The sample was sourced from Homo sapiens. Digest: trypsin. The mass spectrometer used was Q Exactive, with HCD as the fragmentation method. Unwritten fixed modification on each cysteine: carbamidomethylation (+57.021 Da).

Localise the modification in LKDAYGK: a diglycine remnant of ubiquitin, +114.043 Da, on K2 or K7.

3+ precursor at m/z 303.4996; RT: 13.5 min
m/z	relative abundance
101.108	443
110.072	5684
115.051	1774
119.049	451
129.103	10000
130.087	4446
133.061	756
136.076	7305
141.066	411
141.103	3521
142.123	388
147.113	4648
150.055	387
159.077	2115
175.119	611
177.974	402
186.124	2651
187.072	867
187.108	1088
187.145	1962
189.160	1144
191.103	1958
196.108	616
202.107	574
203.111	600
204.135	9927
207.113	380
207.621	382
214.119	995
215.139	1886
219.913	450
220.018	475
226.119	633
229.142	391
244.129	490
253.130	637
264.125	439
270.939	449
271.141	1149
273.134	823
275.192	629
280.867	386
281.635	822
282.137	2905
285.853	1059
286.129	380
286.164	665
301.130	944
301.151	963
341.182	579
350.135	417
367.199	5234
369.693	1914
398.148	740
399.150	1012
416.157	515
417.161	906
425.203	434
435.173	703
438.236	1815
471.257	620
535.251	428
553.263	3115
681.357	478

Evidence: y1 at 147.113, y2 at 204.135 and y3 at 367.199. Fits K2. Does not fit K7. Modification site K2, peptide LK[+114.0429]DAYGK.

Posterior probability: 0.99
Identified fragments: imm K (101.108); y1-H2O (129.103); y1-NH3 (130.087); imm Y (136.076); y1 (147.113); y2-H2O (186.124); y2-NH3 (187.108); y2 (204.135); internal-DAY (350.135); y3 (367.199); y4 (438.236); b3 (471.257); y5-H2O (535.251); y5 (553.263)